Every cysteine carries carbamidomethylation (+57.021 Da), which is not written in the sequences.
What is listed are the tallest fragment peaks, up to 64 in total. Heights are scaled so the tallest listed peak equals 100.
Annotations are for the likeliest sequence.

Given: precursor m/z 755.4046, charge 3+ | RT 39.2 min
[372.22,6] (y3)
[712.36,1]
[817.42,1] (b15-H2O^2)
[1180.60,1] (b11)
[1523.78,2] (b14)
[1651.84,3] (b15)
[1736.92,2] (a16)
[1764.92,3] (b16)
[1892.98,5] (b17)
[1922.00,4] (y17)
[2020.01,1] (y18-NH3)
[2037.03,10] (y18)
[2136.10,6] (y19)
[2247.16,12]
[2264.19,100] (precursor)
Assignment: KVDGGQNLRPDEITQIQPQK, probability 90%
Modifications: none | Chemical formula: C96H162N30O33 | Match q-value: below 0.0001 | Precursor neutral mass: 2263.192 Da | Order not shown by the fragments: G4-D11, E12-T14, P18-K20

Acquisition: Proteins were cut into peptides with trypsin. Tandem mass spectra were obtained on timsTOF Pro.